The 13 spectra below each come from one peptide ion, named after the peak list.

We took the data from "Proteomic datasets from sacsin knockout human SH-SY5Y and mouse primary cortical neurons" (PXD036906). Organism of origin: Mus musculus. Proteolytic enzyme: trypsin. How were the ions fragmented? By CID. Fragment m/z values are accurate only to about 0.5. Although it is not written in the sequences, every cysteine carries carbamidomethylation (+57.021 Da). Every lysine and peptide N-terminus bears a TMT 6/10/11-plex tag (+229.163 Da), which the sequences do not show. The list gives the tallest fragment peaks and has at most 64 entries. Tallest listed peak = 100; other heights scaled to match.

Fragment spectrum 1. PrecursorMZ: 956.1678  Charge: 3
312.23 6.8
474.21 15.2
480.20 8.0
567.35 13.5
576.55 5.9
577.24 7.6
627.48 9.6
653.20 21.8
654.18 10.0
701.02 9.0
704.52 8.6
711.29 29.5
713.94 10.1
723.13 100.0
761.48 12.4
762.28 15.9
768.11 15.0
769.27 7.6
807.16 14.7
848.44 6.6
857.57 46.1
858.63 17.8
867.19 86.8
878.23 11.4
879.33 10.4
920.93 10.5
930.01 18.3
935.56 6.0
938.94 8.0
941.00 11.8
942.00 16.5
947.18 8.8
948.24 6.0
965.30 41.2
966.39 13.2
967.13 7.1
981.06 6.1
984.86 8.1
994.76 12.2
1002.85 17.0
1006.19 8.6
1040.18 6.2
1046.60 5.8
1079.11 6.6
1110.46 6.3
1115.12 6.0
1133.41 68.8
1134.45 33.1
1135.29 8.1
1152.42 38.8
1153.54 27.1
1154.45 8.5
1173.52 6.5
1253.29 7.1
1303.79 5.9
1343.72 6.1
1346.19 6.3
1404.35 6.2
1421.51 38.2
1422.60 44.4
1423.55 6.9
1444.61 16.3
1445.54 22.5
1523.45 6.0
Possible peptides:
#1 DEPPPLSPAPLTPATPSSLDPFFSR selected as M+1: 90%
Matched peaks:
567.35	b(9)^2
576.55	y(10)^2
653.20	y(5)
654.18	y(5)+i
711.29	y(13)^2
713.94	b(12)-18^2
723.13	b(12)^2
762.28	b(13)-18^2 or y(14)^2
768.11	y(6)
769.27	y(6)+i
807.16	b(14)^2
848.44	b(15)-18^2
857.57	b(15)^2
867.19	y(16)^2
878.23	b(6)
942.00	y(18)-18^2
965.30	b(7)
966.39	b(7)+i
994.76	y(19)^2
1133.41	b(9)
1134.45	b(9)+i
1152.42	y(10)
1153.54	y(10)+i
1343.72	b(11)
1346.19	b(24)^2
1421.51	y(13)
1444.61	b(12)

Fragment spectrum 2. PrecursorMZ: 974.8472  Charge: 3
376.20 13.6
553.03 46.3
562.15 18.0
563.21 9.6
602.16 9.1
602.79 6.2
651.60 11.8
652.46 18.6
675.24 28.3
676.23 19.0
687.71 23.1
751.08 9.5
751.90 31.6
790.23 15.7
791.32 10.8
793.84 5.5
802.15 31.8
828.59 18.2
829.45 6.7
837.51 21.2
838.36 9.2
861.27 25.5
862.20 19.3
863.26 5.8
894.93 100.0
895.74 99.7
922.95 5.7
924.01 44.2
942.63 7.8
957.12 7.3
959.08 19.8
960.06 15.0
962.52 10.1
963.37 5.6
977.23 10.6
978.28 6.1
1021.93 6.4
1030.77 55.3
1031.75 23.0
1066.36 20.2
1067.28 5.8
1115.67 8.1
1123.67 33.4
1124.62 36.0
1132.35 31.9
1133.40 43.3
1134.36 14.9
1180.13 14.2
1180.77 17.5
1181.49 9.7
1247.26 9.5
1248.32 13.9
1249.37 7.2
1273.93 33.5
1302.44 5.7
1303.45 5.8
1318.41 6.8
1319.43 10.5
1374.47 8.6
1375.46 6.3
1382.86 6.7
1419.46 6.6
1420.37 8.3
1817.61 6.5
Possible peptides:
#1 NRAPTGYDVVAQTADGVDADLWK selected as M+2: 90%
#2 N[Deamidated]RAPTGYDVVAQTADGVDADLWK selected as M+1: 5%
The extra dalton could be deamidation or an isotope peak.
Matched peaks for the first candidate:
376.20	y(1)
553.03	b(8)^2 or b(3)-18
562.15	y(2)
602.16	b(9)^2
651.60	b(10)^2
675.24	y(3)
687.71	b(11)^2
751.90	b(12)^2
790.23	y(4)
802.15	b(13)^2
837.51	b(14)^2
861.27	y(5)
894.93	b(15)^2
1030.77	b(18)^2
1066.36	b(19)^2
1123.67	b(20)^2
1132.35	y(8)
1180.13	b(21)^2
1247.26	y(9)
1302.44	b(10)
1303.45	b(10)+i
1318.41	y(10)
1419.46	y(11)

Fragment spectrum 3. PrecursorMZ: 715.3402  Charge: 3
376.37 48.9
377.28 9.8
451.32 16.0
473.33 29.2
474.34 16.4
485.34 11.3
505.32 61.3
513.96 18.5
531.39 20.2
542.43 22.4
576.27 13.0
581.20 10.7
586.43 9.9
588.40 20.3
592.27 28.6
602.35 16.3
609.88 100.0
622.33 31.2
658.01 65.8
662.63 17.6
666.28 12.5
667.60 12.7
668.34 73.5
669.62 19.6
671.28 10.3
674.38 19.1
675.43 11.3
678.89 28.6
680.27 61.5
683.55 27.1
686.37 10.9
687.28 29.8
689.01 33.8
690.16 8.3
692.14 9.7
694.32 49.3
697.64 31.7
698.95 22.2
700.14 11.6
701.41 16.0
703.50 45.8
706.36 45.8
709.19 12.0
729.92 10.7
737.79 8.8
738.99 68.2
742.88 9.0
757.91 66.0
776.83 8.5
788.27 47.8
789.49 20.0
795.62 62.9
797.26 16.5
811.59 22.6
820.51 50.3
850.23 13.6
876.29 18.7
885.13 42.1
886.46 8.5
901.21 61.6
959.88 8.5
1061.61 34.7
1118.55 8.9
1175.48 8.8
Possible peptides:
#1 DSCPVLCGGN[Deamidated]GEYEK: 95%
Matched peaks:
376.37	y(1)
377.28	y(1)+i
485.34	y(6)^2
505.32	y(2)
513.96	y(7)^2
531.39	b(7)^2
542.43	y(8)^2
588.40	b(9)^2
592.27	b(3)
622.33	y(9)^2
668.34	y(3)
671.28	b(4)-18
674.38	b(11)^2
678.89	y(10)^2
729.92	b(12)-18^2
738.99	b(12)^2
776.83	y(12)^2
788.27	b(5)
797.26	y(4)
820.51	b(13)^2
885.13	b(14)^2
1061.61	b(7)
1118.55	b(8)
1175.48	b(9)

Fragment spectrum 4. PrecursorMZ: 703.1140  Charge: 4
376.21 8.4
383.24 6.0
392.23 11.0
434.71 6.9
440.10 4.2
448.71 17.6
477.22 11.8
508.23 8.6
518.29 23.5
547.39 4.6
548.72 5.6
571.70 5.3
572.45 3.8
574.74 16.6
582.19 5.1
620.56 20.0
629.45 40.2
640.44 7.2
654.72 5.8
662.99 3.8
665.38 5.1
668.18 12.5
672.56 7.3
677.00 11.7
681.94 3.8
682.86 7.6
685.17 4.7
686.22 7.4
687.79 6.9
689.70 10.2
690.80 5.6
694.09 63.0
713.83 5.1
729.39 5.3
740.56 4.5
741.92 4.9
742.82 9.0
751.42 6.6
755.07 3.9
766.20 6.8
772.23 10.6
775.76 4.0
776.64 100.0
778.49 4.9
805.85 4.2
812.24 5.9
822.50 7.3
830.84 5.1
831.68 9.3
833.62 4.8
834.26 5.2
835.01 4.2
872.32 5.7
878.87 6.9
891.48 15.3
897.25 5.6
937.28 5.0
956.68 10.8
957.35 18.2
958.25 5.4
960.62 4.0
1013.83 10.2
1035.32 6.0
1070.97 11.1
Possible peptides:
#1 TNHSNIMDDPFIREHIEELLR selected as M+1: 99%
Matched peaks:
392.23	b(5)^2
448.71	b(6)^2
518.29	y(12)^3
582.19	b(3)
629.45	b(9)^2
751.42	b(11)^2
772.23	y(6)
776.64	y(12)^2
891.48	y(14)^2 or y(7)-18
957.35	y(15)^2
1013.83	y(16)^2
1070.97	y(17)^2

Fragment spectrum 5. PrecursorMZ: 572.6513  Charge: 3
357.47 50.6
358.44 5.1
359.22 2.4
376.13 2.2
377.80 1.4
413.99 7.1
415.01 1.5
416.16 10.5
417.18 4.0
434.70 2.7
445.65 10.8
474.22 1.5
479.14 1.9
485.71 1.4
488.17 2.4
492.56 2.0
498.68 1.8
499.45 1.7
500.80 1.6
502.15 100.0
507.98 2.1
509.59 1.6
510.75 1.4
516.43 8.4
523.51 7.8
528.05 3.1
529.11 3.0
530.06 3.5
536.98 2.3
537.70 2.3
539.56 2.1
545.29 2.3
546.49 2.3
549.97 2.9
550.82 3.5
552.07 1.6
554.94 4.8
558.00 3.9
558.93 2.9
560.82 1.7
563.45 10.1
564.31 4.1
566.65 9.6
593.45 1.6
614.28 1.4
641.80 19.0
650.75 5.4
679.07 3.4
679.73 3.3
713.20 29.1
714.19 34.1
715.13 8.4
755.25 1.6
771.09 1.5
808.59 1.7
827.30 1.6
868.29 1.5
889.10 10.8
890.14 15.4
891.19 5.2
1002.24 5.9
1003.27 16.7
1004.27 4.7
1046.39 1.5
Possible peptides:
#1 GYYFEIPSIGAIR selected as M+1: 99%
Matched peaks:
357.47	y(7)^2
416.16	y(4)
417.18	y(4)+i
502.15	b(6)^2
641.80	b(9)-17^2 or b(9)-18^2
713.20	y(7)
714.19	b(11)^2
889.10	b(5)
1002.24	b(6)

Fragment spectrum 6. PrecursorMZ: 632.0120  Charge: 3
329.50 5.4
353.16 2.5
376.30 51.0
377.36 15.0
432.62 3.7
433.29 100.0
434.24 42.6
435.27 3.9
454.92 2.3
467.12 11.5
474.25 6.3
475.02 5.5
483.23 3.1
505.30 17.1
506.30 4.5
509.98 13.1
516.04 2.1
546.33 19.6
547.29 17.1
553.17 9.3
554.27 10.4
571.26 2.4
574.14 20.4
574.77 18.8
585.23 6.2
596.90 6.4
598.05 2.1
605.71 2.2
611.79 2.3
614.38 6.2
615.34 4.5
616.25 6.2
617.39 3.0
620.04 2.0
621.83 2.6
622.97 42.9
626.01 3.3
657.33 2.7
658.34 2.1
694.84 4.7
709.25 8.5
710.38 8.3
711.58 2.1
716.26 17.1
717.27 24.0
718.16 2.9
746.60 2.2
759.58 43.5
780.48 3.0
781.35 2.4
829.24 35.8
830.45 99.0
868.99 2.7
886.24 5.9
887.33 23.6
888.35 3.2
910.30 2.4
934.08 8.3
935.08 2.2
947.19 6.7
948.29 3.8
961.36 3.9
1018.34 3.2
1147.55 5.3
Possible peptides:
#1 EDSSSLVAELQEK selected as M+1: 99%
Matched peaks:
376.30	y(1)
377.36	y(1)+i
505.30	y(2)
506.30	y(2)+i
509.98	b(8)^2
574.14	b(9)^2
694.84	b(11)^2
717.27	b(5)-18
718.16	b(5)-18+i
746.60	y(4)
759.58	b(12)^2
830.45	b(6)-18
1147.55	b(9)

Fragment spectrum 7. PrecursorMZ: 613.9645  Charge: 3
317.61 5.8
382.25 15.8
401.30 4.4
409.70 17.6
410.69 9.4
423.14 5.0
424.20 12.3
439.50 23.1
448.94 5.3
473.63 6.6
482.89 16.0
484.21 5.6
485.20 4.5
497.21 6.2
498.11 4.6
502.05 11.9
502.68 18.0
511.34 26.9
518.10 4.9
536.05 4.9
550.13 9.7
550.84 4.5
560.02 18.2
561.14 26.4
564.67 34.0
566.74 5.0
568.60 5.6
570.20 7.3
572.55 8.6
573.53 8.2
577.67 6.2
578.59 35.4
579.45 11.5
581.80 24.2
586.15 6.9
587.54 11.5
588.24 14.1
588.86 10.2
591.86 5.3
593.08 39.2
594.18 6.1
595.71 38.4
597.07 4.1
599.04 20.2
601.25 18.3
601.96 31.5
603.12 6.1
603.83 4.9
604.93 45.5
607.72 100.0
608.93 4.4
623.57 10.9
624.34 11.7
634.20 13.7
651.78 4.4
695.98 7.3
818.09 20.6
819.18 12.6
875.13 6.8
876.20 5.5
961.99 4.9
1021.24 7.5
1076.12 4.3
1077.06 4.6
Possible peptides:
#1 LGPHEGGSGPGAGSGGCR selected as M+1: 99%
Matched peaks:
317.61	b(4)^2
382.25	b(5)^2 or b(2)-18
409.70	y(9)^2
439.50	b(7)^2
448.94	y(4)
482.89	b(8)^2
497.21	b(3)
511.34	b(9)^2
518.10	y(5)-18
536.05	y(5)
560.02	b(10)^2
588.24	b(11)^2
593.08	y(6)
594.18	y(6)+i
607.72	prec-18^3
623.57	b(12)^2
634.20	b(4)
695.98	b(14)^2
818.09	y(9)
819.18	y(9)+i
875.13	y(10)
1021.24	b(9)

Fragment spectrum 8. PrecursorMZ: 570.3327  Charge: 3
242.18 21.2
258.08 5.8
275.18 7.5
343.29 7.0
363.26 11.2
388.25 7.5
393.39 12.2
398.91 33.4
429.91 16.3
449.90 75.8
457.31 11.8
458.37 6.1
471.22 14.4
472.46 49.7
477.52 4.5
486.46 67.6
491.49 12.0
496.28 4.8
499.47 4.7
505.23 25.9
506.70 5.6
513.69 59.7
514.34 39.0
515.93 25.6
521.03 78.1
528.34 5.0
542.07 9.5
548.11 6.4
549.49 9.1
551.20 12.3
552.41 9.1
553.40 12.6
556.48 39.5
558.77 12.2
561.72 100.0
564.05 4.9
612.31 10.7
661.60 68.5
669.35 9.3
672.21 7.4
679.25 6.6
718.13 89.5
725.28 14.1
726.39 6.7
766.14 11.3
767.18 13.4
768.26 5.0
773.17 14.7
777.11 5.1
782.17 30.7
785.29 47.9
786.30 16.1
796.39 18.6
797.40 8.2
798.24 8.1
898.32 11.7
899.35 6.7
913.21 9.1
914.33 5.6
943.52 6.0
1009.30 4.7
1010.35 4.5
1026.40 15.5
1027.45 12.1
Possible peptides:
#1 GLVLIAFSQYLQQ: 90%
Matched peaks:
258.08	y(2)-17
275.18	y(2)
388.25	y(3)
398.91	b(6)^2
471.22	a(3)
472.46	b(7)^2
499.47	b(3)
515.93	b(8)^2
551.20	y(4)
612.31	b(4)
661.60	b(10)^2
679.25	y(5)
718.13	b(11)^2
773.17	b(12)-18^2
782.17	b(12)^2
796.39	b(6)
797.40	b(6)+i
943.52	b(7)

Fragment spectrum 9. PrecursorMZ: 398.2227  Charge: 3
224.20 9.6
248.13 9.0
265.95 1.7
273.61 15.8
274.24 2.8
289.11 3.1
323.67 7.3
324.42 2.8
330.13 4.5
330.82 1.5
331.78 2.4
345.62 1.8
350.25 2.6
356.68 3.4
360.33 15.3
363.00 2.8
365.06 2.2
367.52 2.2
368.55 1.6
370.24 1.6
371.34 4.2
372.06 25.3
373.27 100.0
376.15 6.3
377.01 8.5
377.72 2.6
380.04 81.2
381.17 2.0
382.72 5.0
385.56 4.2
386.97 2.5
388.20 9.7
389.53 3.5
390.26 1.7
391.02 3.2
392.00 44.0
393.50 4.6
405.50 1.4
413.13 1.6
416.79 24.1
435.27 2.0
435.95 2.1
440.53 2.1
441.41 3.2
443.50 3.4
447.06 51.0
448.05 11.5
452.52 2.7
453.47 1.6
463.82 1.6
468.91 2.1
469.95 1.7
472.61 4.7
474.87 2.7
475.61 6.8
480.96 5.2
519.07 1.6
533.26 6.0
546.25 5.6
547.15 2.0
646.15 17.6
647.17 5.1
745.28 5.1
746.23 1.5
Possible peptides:
#1 SSELVSANR selected as M+1: 95%
Matched peaks:
224.20	y(4)^2
273.61	y(5)^2
330.13	y(6)^2
360.33	y(3)
373.27	b(5)^2
376.15	a(2)
392.00	prec-18^3
416.79	b(6)^2
447.06	y(4)
448.05	y(4)+i
533.26	b(3)
546.25	y(5)
547.15	y(5)+i
646.15	b(4)
647.17	b(4)+i
745.28	b(5)
746.23	b(5)+i

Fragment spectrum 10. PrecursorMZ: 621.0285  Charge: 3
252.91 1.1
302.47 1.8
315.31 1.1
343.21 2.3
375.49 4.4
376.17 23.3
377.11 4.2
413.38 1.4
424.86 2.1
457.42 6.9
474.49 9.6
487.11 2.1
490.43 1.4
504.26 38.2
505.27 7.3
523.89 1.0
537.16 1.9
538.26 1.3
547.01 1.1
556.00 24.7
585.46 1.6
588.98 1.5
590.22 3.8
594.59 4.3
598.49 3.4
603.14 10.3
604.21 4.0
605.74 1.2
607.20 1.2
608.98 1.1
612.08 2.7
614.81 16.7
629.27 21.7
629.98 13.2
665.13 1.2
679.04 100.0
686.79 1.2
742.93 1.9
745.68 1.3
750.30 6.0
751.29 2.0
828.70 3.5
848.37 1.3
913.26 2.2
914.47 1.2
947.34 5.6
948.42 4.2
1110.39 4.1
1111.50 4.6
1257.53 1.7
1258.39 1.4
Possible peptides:
#1 IAGVDYVYFVQK selected as M+1: 99%
Matched peaks:
343.21	b(1)
375.49	y(4)^2
376.17	y(1)
377.11	y(1)+i
424.86	b(6)^2
457.42	y(5)^2
474.49	b(7)^2
487.11	y(2)-17
504.26	y(2)
505.27	y(2)+i
556.00	b(8)^2
603.14	y(3)
604.21	y(3)+i
614.81	prec-18^3
629.27	b(9)^2
679.04	b(10)^2
750.30	y(4)
751.29	y(4)+i
913.26	y(5)
947.34	b(7)
948.42	b(7)+i
1110.39	b(8)
1257.53	b(9)
1258.39	b(9)+i

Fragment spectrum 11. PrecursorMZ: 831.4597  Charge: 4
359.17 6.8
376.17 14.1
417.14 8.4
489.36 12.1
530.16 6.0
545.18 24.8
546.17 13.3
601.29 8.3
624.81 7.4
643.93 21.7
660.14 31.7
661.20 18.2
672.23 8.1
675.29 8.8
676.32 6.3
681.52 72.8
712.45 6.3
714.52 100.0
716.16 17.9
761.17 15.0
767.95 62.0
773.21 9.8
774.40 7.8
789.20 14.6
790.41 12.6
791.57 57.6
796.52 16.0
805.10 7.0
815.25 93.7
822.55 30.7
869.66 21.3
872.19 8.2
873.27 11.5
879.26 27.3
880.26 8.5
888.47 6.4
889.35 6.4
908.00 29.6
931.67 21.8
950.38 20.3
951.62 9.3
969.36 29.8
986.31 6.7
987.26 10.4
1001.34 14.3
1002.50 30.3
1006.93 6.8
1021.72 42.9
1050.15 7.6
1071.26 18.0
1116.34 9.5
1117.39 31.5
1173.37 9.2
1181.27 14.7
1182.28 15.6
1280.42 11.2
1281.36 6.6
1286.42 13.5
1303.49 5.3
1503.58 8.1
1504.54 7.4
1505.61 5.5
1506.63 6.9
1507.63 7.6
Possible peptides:
#1 RYQNLKPIGSGAQGIVCAAYDAILER selected as M+1: 99%
Matched peaks:
417.14	y(3)
530.16	y(4)
601.29	y(5)
624.81	b(13)^3
643.93	b(14)^3
660.14	b(3)-17
681.52	b(15)^3
714.52	b(16)^3
716.16	y(6)
767.95	b(17)^3
773.21	b(4)-18
791.57	b(18)^3
815.25	b(19)^3
869.66	b(20)^3
879.26	y(7)
880.26	y(7)+i
888.47	y(17)-18^2
908.00	b(21)^3
931.67	b(22)^3
950.38	y(8)
969.36	b(23)^3
1006.93	b(24)^3
1021.72	b(15)^2
1071.26	b(16)^2
1181.27	y(10)
1280.42	y(11)
1281.36	y(11)+i
1303.49	b(20)^2

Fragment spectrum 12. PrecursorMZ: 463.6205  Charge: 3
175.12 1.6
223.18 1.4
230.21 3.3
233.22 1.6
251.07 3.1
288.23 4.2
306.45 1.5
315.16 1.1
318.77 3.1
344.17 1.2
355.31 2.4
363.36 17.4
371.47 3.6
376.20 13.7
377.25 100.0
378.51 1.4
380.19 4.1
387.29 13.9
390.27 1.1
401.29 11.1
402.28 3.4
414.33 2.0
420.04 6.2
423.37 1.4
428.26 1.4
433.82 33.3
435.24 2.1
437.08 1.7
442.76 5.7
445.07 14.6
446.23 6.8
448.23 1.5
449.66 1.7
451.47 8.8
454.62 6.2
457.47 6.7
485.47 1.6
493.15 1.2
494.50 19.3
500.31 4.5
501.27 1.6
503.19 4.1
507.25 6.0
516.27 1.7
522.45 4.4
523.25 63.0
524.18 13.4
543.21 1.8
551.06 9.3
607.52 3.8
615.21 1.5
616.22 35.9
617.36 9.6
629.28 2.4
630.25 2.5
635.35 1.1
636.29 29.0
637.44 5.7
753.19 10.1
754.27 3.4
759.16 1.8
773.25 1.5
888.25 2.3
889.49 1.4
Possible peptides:
#1 IVTSEEVIIR selected as M+1: 90%
Matched peaks:
288.23	y(2)
401.29	y(3)
402.28	y(3)+i
445.07	b(6)^2
457.47	prec-18^3
494.50	b(7)^2
500.31	y(4)
501.27	y(4)+i
523.25	y(9)^2
551.06	b(8)^2
607.52	b(9)^2
629.28	y(5)
630.25	b(4)

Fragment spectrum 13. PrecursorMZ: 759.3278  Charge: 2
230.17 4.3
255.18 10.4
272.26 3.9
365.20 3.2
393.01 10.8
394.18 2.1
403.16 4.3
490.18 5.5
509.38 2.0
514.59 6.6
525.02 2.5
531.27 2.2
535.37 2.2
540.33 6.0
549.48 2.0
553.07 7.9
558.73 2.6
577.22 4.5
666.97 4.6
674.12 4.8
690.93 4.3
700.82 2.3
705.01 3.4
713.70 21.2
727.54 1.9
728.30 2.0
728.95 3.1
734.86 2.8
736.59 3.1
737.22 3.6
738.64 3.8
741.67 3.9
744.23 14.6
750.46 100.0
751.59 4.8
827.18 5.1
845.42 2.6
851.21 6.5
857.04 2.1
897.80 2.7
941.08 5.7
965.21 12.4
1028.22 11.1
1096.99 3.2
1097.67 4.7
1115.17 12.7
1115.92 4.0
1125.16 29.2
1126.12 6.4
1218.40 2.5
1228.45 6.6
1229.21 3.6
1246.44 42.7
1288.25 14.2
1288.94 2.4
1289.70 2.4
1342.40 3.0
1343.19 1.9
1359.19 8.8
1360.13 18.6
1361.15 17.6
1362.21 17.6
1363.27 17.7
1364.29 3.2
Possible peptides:
#1 YCNCNSSMPR: 99%
Matched peaks:
365.20	a(1)
393.01	b(1)
394.18	b(1)+i
403.16	y(3)
490.18	y(4)
525.02	a(2)
553.07	b(2)
577.22	y(5)
674.12	y(6)-17
750.46	prec-18^2
827.18	b(4)
851.21	y(7)
941.08	b(5)
965.21	y(8)
1028.22	b(6)
1115.17	b(7)
1125.16	y(9)
1126.12	y(9)+i
1218.40	a(8)
1246.44	b(8)